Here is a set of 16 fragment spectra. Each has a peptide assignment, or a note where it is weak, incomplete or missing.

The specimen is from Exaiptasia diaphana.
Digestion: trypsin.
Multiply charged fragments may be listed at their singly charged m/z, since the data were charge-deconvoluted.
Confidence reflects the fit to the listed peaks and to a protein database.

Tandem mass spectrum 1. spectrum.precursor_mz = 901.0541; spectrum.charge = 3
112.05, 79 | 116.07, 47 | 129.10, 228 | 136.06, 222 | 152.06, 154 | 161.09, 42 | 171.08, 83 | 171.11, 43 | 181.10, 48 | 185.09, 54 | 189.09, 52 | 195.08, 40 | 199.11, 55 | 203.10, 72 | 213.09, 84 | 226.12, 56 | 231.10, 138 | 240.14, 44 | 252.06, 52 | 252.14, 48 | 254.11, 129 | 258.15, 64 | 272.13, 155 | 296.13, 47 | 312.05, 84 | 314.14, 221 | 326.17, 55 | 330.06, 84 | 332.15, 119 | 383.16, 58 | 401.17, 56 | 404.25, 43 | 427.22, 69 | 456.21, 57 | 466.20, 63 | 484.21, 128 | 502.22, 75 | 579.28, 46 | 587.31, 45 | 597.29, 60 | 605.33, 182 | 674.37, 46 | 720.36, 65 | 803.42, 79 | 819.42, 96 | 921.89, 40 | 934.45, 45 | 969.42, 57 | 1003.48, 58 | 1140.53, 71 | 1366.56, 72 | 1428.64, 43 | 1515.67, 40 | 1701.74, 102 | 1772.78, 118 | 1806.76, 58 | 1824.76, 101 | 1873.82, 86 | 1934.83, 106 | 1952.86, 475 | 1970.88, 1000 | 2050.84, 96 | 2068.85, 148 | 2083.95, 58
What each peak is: y3 +KEK at 404.25, y5 +SN at 605.33, y6 +D at 720.36, y7 +V at 819.42, y8 +D at 934.45, y19 at 2068.85, b2 +ST at 189.09, y1-H2O at 129.10, y2-H2O at 258.15, y9-H3PO4 at 1003.48, y10-H3PO4 at 1140.53, y13-H3PO4 at 1428.64, y14-H3PO4 at 1515.67, y16-H3PO4 at 1701.74, y17-H3PO4 at 1772.78, y18-H3PO4 at 1873.82, y19-H3PO4 at 1970.88, y19-H2O at 2050.84, y20-H3PO4 at 2083.95, b2-H2O at 171.08, b3-H2O at 272.13, b4-H2O at 401.17, b5-H2O at 502.22, a2 at 161.09, PT-CO internal at 171.11, PT-H2O internal at 181.10, TT-H2O internal at 185.09, PT internal at 199.11, TT internal at 203.10, TE-H2O internal at 213.09, TE internal at 231.10, TTE-H2O internal at 314.14, TTE internal at 332.15, PTAGE internal at 456.21
First choice: STTETLPTAGESSSNHS[Phospho]DVDSNKEK, probability 90%; STTETLPTAGESSS[Phospho]NHSDVDSNKEK, probability 5%
The fragments leave the site open.
Calculated mass: 2700.1400 Da
Taxon: Exaiptasia diaphana

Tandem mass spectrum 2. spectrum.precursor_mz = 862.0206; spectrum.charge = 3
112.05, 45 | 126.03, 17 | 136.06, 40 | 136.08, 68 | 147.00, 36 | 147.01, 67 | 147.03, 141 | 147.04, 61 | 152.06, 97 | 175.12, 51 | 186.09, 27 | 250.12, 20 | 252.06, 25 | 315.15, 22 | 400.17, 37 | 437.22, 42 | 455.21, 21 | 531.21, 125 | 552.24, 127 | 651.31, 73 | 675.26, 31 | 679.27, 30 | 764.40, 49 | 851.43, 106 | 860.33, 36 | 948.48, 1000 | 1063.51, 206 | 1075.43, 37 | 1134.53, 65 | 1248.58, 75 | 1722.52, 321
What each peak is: y1 +R at 175.12, y3 +FD at 437.22, y4 +D at 552.24, y5 +V at 651.31, y6 +L at 764.40, y7 +S at 851.43, y8 +P at 948.48, y9 +D at 1063.51, y10 +A at 1134.53, y11 +N at 1248.58, b5-H3PO4 at 400.17, b6-H3PO4 at 531.21, b8-H3PO4 at 675.26, b10-H3PO4 at 860.33, b13-H3PO4 at 1075.43, GQ internal at 186.09, immonium Y at 136.08
First choice: AAS[Phospho]MGMGSGQTGGYNADPSLVDFDR, probability 90%; AASMGMGS[Phospho]GQTGGYNADPSLVDFDR, probability 5%
The fragments leave the site open.
Calculated mass: 2583.0407 Da
Taxon: Exaiptasia diaphana

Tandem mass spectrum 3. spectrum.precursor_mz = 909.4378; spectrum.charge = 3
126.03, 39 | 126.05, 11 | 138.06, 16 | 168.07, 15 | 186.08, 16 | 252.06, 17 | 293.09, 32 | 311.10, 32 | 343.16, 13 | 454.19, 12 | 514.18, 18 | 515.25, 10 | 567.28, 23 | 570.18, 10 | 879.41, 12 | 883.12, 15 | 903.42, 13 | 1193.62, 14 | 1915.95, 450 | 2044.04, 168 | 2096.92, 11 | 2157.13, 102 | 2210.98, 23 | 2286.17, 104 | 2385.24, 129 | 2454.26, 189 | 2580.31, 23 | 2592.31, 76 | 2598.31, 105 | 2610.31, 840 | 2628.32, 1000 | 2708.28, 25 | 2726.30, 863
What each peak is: y17 at 1915.95, y18 +K at 2044.04, y19 +I at 2157.13, y20 +E at 2286.17, y21 +V at 2385.24, b5 at 570.18, b4-H3PO4 at 343.16, parent at 2726.30
First choice: S[Phospho]SSVEIKPENTTTEVTRPQSAQTR, probability 50%; SSS[Phospho]VEIKPENTTTEVTRPQSAQTR, probability 25%; SS[Phospho]SVEIKPENTTTEVTRPQSAQTR, probability 15%
The fragments leave the site open.
Taxon: Exaiptasia diaphana

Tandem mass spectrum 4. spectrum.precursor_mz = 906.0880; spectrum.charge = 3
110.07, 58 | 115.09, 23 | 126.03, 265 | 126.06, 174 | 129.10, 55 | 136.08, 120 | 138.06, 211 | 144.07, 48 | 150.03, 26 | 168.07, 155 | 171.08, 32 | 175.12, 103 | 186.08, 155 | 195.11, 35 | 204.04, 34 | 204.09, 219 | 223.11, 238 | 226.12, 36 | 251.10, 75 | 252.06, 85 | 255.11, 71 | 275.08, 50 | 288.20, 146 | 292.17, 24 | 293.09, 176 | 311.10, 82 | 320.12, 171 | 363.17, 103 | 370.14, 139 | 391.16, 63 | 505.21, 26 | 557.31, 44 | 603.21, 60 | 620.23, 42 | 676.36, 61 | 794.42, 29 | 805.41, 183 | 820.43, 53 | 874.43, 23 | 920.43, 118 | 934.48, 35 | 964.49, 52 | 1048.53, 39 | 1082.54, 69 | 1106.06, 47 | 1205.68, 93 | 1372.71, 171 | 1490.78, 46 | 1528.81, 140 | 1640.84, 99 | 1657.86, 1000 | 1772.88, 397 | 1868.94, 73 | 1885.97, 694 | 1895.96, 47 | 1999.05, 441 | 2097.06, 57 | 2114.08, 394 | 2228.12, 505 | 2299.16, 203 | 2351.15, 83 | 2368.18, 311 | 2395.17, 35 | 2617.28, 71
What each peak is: y1 +R at 175.12, y2 +L at 288.20, y6 at 676.36, y7 +E at 805.41, y8 +D at 920.43, y9 +K at 1048.53, y12 +PQV at 1372.71, y13 +R at 1528.81, y14 +E at 1657.86, y15 +D at 1772.88, y16 +L at 1885.97, y17 +I at 1999.05, y18 +D at 2114.08, y19 +N at 2228.12, y20 +A at 2299.16, b2 +SY at 251.10, y14-NH3 at 1640.84, y14-H2O++ at 820.43, y16-NH3 at 1868.94, y16-H2O++ at 934.48, y18-NH3 at 2097.06, y19-NH3++ at 1106.06, y21-H3PO4 at 2368.18, b3-H3PO4 at 320.12, b4-H3PO4 at 391.16, b5-H3PO4 at 505.21, b6-H3PO4 at 620.23, a2 at 223.11, PQ internal at 226.12, immonium Y at 136.08
First choice: SYS[Phospho]ANDILDERPQVKDEATSELR, probability 90%; S[Phospho]YSANDILDERPQVKDEATSELR, probability 5%
The fragments leave the site open.
Calculated mass: 2715.2389 Da
Taxon: Exaiptasia diaphana

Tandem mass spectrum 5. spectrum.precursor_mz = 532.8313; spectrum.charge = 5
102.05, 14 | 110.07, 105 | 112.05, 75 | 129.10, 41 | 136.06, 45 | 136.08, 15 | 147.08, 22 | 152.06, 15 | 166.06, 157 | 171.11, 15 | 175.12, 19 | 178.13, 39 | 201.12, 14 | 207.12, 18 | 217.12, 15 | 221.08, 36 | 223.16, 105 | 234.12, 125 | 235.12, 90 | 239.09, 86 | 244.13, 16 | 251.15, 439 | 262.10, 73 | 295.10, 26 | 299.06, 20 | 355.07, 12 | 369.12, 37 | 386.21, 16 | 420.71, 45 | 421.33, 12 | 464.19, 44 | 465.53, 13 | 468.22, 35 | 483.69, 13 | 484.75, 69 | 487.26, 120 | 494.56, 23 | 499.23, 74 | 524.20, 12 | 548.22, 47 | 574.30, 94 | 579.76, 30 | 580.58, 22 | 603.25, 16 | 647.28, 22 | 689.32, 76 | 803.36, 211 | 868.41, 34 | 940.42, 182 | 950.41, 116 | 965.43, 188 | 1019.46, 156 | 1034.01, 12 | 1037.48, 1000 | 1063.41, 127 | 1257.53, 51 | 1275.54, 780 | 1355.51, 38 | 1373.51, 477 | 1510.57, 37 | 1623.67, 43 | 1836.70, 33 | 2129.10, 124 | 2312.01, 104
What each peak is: y1 +R at 175.12, y4 +PTN at 487.26, y4++ at 244.13, y5 +S at 574.30, y6 +D at 689.32, y7 +N at 803.36, y8 +H at 940.42, y9 +P at 1037.48, y15+++ at 580.58, b2 +LH at 251.15, b13 at 1623.67, y9-H2O at 1019.46, y20-H3PO4 at 2312.01, a2 at 223.16, HP-CO internal at 207.12, HP internal at 235.12, DPHN internal at 464.19, immonium E at 102.05, immonium H at 110.07, immonium Y at 136.08
First choice: LHPSRYS[Phospho]TGHEYDPHNDSPTNR, probability 30%; LHPS[Phospho]RYSTGHEYDPHNDSPTNR, probability 25%; LHPSRYST[Phospho]GHEYDPHNDSPTNR, probability 20%; LHPSRY[Phospho]STGHEYDPHNDSPTNR, probability 10%; another sequence or form, probability 15%
The fragments leave the site open.
Taxon: Exaiptasia diaphana

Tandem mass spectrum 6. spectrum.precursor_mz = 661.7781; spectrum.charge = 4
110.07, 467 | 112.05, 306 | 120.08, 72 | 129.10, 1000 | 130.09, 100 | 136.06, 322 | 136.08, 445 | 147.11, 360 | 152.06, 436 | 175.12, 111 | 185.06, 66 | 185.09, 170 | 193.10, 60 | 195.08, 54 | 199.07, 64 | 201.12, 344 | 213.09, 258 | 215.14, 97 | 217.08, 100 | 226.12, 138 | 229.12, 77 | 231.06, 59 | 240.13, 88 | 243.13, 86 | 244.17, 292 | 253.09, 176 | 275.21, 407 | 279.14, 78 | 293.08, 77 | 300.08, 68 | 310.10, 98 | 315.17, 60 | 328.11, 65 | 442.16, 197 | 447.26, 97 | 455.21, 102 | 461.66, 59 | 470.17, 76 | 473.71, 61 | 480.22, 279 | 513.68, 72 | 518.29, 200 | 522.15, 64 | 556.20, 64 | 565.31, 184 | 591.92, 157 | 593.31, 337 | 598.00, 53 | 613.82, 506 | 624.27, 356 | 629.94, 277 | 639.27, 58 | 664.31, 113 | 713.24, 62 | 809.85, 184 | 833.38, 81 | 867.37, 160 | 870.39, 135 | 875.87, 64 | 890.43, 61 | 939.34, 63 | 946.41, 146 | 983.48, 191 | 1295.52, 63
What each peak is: y1 +K at 147.11, y2 +K at 275.21, y4 +GD at 447.26, y5 +A at 518.29, b4 at 442.16, b5 +N at 556.20, y1-H2O at 129.10, y1-NH3 at 130.09, y6-H2O++ at 315.17, y9-H3PO4 at 946.41, y9-H3PO4++ at 473.71, y15-H3PO4++ at 833.38, b2-NH3 at 195.08, b3-NH3 at 310.10, PDD internal at 328.11, PDIE internal at 455.21, immonium Y at 136.08
First choice: NPDDNPDIEKLEGYDS[Phospho]DEAGDKK, probability 90%
Calculated mass: 2643.0861 Da
Taxon: Exaiptasia diaphana

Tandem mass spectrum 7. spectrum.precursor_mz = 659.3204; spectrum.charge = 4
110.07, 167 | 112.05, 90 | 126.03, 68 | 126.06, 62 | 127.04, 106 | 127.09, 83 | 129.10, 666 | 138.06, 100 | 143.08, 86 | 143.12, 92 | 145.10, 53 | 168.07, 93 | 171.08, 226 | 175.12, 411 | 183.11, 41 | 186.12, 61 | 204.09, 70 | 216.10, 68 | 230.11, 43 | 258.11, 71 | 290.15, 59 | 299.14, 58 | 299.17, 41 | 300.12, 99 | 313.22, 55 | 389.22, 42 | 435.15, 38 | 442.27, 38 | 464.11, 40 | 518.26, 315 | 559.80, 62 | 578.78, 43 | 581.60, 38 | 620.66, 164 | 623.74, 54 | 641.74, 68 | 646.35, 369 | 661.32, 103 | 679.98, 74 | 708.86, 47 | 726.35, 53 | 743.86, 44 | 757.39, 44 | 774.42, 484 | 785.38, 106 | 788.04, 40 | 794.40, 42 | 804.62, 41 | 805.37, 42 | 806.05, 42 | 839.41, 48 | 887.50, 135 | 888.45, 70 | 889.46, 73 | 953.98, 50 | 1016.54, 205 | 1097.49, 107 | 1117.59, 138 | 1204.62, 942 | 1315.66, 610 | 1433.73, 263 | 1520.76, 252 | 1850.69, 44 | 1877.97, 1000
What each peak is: y1 +R at 175.12, y2 +D at 290.15, y3 +V at 389.22, y4 +E at 518.26, y5 +K at 646.35, y6 +Q at 774.42, y7 +I at 887.50, y8 +E at 1016.54, y9 +T at 1117.59, y10 +S at 1204.62, y12 +TQ at 1433.73, y13 +S at 1520.76, b3 +KAL at 313.22, b4 +E at 442.27, b7 +DNN at 785.38, y6-NH3 at 757.39, y11-NH3 at 1315.66, b2-NH3 at 183.11, b10-NH3 at 1097.49, NT internal at 216.10, TQ internal at 230.11
First choice: KALEDNNNNTSTQSTEIQKEVDR, probability 99%
Calculated mass: 2633.2529 Da
Taxon: Exaiptasia diaphana

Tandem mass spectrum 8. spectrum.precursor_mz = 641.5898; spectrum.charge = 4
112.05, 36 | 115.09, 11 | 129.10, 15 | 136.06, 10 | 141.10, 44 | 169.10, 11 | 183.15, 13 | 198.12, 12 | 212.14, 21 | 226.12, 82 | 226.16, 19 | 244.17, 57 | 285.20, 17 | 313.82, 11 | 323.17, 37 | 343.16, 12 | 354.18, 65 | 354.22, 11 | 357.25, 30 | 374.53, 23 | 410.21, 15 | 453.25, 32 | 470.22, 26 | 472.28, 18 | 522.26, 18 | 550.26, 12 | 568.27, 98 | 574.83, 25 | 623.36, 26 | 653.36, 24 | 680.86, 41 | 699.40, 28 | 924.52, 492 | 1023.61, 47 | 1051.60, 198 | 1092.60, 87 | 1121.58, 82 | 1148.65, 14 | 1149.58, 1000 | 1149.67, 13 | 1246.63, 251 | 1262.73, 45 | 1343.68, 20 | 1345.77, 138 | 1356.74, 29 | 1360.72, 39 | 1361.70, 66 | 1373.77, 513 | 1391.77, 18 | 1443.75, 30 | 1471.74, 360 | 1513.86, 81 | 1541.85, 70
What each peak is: y2 +PK at 244.17, y3 +L at 357.25, y4 +D at 472.28, y6 +QV at 699.40, y8 +PQ at 924.52, y10 +PA at 1092.60, b2 +RK at 285.20, b7++ at 470.22, b7+++ at 313.82, b9 +PL at 1149.58, b10 +P at 1246.63, b11 +P at 1343.68, b12 +Q at 1471.74, y1-H2O at 129.10, y2-H2O at 226.16, b3-H3PO4 at 354.22, b9-H3PO4 at 1051.60, b10-H3PO4 at 1148.65, b10-H3PO4++ at 574.83, b11-H3PO4++ at 623.36, b12-H3PO4 at 1373.77, b14-H3PO4 at 1541.85, a9 at 1121.58, a12 at 1443.75, PA-CO internal at 141.10, PA internal at 169.10, PQ-CO internal at 198.12, PQ internal at 226.12, PPQ internal at 323.17, QVD internal at 343.16, PQQ internal at 354.18, PQQV internal at 453.25, PAPQQ internal at 522.26, PQQVD internal at 568.27
First choice: RKS[Phospho]ETTRPLPPQPAPQQVDLPK, probability 65%; RKSET[Phospho]TRPLPPQPAPQQVDLPK, probability 15%; RKSETT[Phospho]RPLPPQPAPQQVDLPK, probability 15%
The fragments leave the site open.
Taxon: Exaiptasia diaphana

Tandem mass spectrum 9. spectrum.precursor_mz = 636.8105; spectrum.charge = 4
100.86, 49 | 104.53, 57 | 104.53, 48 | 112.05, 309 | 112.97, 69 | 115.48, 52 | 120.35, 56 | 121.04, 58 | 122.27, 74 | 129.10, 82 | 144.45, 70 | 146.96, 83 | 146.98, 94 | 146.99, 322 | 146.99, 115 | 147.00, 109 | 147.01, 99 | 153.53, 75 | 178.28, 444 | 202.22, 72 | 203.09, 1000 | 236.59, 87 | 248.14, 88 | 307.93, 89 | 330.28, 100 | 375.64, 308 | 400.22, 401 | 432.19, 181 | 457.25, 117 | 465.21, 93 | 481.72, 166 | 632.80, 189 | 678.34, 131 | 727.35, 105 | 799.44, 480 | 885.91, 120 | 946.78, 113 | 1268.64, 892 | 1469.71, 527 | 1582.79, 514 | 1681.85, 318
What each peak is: y7 at 799.44, y7++ at 400.22, y8++ +N at 457.25, y12 at 1268.64, y13++ +S at 678.34, y14 +N at 1469.71, y15 +L at 1582.79, y16 +V at 1681.85, b6++ at 375.64, b7++ +I at 432.19, b8++ +V at 481.72
First choice: KTSS[Phospho]EHIVLNSPGNSNPNSPTKR, probability 30%; KT[Phospho]SSEHIVLNSPGNSNPNSPTKR, probability 30%; KTS[Phospho]SEHIVLNSPGNSNPNSPTKR, probability 25%
The fragments leave the site open.

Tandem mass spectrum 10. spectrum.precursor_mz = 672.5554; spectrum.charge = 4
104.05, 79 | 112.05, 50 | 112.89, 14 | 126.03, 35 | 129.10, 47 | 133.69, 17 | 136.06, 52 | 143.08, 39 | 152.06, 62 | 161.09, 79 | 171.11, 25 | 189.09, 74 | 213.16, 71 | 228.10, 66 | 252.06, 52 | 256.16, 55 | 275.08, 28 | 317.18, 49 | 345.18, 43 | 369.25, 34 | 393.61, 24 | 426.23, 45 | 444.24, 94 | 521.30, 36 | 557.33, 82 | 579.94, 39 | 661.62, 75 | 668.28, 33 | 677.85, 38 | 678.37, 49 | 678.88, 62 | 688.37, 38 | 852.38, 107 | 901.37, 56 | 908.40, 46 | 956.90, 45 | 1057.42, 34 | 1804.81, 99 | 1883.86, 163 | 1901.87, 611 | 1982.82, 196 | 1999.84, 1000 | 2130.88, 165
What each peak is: y15++ at 901.37, y17 +PT at 1999.84, y18 +M at 2130.88, b2 +ST at 189.09, b4 +GV at 345.18, b5 +V at 444.24, b6 +I at 557.33, b7 +M at 688.37, y1-H2O at 129.10, y15-H3PO4++ at 852.38, y16-H3PO4 at 1804.81, y17-H3PO4 at 1901.87, y17-NH3 at 1982.82, y18-NH3++ at 1057.42, b3-H2O at 228.10, b5-H2O at 426.23, a2 at 161.09, a4 at 317.18, VI internal at 213.16, GVV internal at 256.16, GVVI internal at 369.25, immonium M at 104.05
First choice: STGVVIMPTGES[Phospho]DDEEDEEKKALK, probability 90%
Calculated mass: 2686.1932 Da
Taxon: Exaiptasia diaphana

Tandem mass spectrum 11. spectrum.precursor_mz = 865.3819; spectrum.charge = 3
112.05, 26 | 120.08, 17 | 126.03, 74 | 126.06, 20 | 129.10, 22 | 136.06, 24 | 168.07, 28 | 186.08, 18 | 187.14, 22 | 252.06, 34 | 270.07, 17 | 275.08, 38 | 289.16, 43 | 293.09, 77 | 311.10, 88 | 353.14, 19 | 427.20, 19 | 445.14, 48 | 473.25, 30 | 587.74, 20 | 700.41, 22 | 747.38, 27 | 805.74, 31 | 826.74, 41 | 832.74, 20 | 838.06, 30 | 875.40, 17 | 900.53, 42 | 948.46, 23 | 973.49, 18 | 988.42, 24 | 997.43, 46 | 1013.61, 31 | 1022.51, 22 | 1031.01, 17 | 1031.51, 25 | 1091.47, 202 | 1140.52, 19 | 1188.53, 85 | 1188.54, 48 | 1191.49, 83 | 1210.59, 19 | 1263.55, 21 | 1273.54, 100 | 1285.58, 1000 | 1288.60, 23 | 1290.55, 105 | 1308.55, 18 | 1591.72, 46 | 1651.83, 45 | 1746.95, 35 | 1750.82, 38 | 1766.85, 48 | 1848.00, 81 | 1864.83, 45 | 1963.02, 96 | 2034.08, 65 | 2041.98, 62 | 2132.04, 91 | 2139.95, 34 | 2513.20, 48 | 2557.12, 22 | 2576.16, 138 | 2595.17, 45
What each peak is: y14 at 1591.72, y16++ +GT at 875.40, y17 +D at 1864.83, y19 +FQ at 2139.95, y14-H3PO4++ at 747.38, y16-H3PO4 at 1651.83, y17-H3PO4 at 1766.85, y18-NH3++ at 988.42, y19-H3PO4 at 2041.98, immonium F at 120.08
First choice: YSGFFQDGTPLTGSRASDLDHS[Phospho]R, probability 25%; YSGFFQDGTPLTGSRAS[Phospho]DLDHSR, probability 20%; YSGFFQDGTPLTGS[Phospho]RASDLDHSR, probability 10%; another sequence or form, probability 45%
The fragments leave the site open.

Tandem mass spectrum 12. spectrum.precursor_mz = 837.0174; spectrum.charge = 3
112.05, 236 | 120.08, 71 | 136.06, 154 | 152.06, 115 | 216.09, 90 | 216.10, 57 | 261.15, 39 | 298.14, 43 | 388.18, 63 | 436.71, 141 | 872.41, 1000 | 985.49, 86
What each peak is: y6++ at 388.18, y7 +P at 872.41, y7++ at 436.71, y8 +L at 985.49, QS internal at 216.10, immonium F at 120.08
First choice: TQSYDGTAFEES[Phospho]QLPPGWEMR, probability 15%; T[Phospho]QSYDGTAFEESQLPPGWEMR, probability 15%; TQSY[Phospho]DGTAFEESQLPPGWEMR, probability 10%; TQS[Phospho]YDGTAFEESQLPPGWEMR, probability 10%; another sequence or form, probability 50%
The fragments leave the site open.

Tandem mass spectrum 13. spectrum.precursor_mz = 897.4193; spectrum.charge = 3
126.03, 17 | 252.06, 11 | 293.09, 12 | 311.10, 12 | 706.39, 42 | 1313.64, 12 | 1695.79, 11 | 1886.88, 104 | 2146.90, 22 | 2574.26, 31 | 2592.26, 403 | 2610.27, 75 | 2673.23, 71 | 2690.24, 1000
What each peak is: y6 at 706.39, y11 at 1313.64, b18-H3PO4 at 1886.88, parent at 2690.24
First choice: RAEVTETEASTSDNIRGS[Phospho]PYAISR, probability 50%; another sequence or form, probability 50%

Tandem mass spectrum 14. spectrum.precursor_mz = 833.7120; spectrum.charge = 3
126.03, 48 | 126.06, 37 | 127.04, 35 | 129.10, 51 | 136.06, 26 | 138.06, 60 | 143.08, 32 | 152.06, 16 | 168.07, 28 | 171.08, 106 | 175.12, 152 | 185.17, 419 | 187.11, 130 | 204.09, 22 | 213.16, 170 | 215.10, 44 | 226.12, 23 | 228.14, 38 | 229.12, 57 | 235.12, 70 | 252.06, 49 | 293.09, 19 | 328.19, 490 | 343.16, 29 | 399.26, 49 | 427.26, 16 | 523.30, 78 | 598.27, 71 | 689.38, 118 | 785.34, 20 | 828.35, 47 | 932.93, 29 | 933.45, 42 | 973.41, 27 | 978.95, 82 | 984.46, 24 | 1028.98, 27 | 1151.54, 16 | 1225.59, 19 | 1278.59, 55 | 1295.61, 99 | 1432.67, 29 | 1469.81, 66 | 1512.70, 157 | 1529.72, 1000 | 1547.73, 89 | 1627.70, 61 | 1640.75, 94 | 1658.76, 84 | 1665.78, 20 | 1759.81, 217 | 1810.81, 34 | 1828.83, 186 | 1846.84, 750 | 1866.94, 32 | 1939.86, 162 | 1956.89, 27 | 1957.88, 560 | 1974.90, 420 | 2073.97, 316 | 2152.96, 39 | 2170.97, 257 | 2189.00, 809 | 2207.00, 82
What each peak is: y1 +R at 175.12, y4 +YME at 598.27, y6 +TE at 828.35, y7 +R at 984.46, y12 at 1627.70, b2 +VI at 213.16, b3 +D at 328.19, b4 +V at 427.26, y10-H3PO4 at 1295.61, y11-H3PO4 at 1432.67, y12-H3PO4 at 1529.72, y13-H3PO4 at 1658.76, y14-H3PO4 at 1759.81, y15-H3PO4 at 1846.84, y16-H3PO4 at 1974.90, y17-H3PO4 at 2073.97, y18-H3PO4 at 2189.00, y19-H3PO4++ at 1151.54, a2 at 185.17, a4 at 399.26, DV-CO internal at 187.11, DV internal at 215.10, VQ internal at 228.14, ID internal at 229.12, PH internal at 235.12, DVQ internal at 343.16
First choice: VIDVQSTEPHS[Phospho]LERTEYMER, probability 95%
Calculated mass: 2498.1149 Da
Taxon: Exaiptasia diaphana

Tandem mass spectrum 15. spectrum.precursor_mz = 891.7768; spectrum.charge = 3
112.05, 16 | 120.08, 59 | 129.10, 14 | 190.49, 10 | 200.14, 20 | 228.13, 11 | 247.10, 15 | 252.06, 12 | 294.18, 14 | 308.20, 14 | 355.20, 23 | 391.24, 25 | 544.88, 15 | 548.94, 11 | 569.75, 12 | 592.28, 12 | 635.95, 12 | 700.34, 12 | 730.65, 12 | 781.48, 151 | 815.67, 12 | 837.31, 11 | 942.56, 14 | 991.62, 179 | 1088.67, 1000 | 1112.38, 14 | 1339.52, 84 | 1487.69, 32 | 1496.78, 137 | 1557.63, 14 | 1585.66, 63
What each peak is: y7 at 781.48, y7++ at 391.24, y9 +PL at 991.62, y10 +P at 1088.67, b2 +NI at 228.13, b6 at 700.34, b11 at 1339.52, b13 +VF at 1585.66, y1-H2O at 129.10, b13-H3PO4 at 1487.69, a2 at 200.14, PPL internal at 308.20, immonium F at 120.08
First choice: NISNRDS[Phospho]LEDDVFPPLPPEVVLK, probability 75%; NIS[Phospho]NRDSLEDDVFPPLPPEVVLK, probability 10%
The fragments leave the site open.

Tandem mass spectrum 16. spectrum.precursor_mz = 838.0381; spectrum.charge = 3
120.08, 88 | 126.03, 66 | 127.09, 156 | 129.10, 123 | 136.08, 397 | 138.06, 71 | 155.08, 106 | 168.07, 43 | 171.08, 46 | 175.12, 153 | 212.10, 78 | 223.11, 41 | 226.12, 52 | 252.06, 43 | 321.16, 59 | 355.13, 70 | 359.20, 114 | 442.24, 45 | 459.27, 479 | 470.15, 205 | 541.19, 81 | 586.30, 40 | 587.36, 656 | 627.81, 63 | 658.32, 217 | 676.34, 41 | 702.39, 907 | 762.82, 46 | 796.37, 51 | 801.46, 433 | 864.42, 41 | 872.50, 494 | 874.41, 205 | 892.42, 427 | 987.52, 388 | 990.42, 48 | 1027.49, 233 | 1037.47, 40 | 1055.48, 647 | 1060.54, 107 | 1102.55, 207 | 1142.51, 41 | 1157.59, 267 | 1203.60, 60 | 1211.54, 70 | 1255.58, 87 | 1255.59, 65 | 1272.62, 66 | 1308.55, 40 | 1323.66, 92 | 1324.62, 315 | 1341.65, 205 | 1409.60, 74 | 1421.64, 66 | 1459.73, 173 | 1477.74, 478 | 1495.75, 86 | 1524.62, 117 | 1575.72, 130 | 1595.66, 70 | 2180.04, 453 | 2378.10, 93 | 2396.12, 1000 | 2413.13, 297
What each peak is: y1 +R at 175.12, y4 +GQV at 459.27, y5 +K at 587.36, y6 +D at 702.39, y7 +V at 801.46, y8 +A at 872.50, y9 +D at 987.52, y10 +D at 1102.55, y11 +T at 1203.60, b6 at 658.32, b8 +FS at 892.42, b9 +Y at 1055.48, b10 +S at 1142.51, y4-NH3 at 442.24, y12-H3PO4 at 1272.62, b8-H2O at 874.41, b9-H2O at 1037.47, b11-H3PO4 at 1211.54, a8 at 864.42, a9 at 1027.49, immonium F at 120.08, immonium Y at 136.08
First choice: TDGRVEFSYSS[Phospho]TDDAVDKGQVR, probability 90%
Calculated mass: 2511.0915 Da
Taxon: Exaiptasia diaphana